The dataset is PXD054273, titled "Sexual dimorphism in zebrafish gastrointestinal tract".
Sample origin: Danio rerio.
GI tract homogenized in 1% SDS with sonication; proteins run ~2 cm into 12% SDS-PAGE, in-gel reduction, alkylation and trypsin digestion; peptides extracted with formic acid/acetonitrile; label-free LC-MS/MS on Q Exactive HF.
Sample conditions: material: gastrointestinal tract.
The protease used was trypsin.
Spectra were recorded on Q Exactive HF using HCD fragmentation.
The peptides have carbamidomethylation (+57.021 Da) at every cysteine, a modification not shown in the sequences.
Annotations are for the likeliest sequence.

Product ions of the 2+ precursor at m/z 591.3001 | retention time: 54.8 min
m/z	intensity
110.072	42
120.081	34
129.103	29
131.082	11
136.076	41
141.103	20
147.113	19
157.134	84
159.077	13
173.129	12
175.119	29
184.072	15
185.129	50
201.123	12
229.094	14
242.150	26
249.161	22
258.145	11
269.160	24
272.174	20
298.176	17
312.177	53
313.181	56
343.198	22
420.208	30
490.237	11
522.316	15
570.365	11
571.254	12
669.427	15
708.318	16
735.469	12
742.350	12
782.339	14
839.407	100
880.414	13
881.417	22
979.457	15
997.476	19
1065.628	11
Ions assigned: {"y2 +HI": 269.160, "y6": 742.350, "y7 +P": 839.407, "y7^2": 420.208, "y9 +GT": 997.476, "b2 +AL": 185.129, "b3 +G": 242.150, "b4 +T": 343.198, "y9-H2O": 979.457, "y9-H2O^2": 490.237, "a2": 157.134, "int. GT-CO": 131.082, "int. GT": 159.077, "int. PGTWE": 571.254, "immonium H": 110.072}
Best candidate: ALGTPGTWEHI - secure
Mods: none
Calculated monoisotopic mass: 1180.5877 Da
Error: -1.7 ppm
Backbone bonds with an ion: 5 of 10
From protein: Aspartate aminotransferase (got1, Q7ZUW8)
Species: Danio rerio
Termini: one end was not made by the enzyme
Order taken from the database: A1-L2, G6-E9, H10-I11